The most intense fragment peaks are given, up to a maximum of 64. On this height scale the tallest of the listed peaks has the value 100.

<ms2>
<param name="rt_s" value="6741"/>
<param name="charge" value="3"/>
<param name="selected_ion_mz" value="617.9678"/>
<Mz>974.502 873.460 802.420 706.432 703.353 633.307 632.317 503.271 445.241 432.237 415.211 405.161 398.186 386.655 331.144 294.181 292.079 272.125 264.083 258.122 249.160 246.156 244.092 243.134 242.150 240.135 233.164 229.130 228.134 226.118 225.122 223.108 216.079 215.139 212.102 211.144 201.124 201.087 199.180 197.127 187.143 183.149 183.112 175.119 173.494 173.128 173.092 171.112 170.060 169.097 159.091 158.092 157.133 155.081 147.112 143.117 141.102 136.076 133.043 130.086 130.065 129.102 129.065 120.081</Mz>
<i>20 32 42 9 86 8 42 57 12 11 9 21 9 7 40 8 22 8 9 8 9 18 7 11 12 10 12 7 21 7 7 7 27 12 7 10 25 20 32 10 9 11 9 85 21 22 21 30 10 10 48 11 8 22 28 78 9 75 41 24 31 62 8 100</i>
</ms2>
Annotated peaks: 175.119 (y1+ +R); 246.156 (y2+ +A); 432.237 (y3+ +W); 503.271 (y4+ +A); 632.317 (y5+ +E); 703.353 (y6+ +A); 802.420 (y7+ +V); 873.460 (y8+ +A); 974.502 (y9+ +T); 171.112 (b2+ +AV); 331.144 (b3+ +C[+57.0215]); 158.092 (y1-NH3+); 229.130 (y2-NH3+); 415.211 (y3-NH3+); 143.117 (a2+); 155.081 (internal-TA-H2O); 173.092 (internal-TA); 173.128 (internal-LS-CO); 183.112 (internal-LS-H2O); 201.087 (internal-AE); 201.124 (internal-LS); 242.150 (internal-AVA); 258.122 (internal-AW); 264.083 (internal-C[+57.0215]M-CO); 272.125 (internal-AEA); 292.079 (internal-C[+57.0215]M); 405.161 (internal-C[+57.0215]ML); 133.043 (immonium C(cam)); 159.091 (immonium W)
Peptide: AVC[+57.0215]MLSNTTAVAEAWAR with an M+1 precursor
How sure: probable
Modifications: carbamidomethylation on C3
Elemental formula: C78H127N23O25S2
Intensity explained: 57%
Bonds covered: 11 of 16
Residues whose order the peaks leave open: A1-V2, M4-T8

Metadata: The sample material stems from Homo sapiens. Experimental condition: strain: primary fibroblasts; material: cell pellet; genotype: wild type; time: 0 days of labeling; growth state: confluent quiescent. Protease used: trypsin. Frag. method: HCD.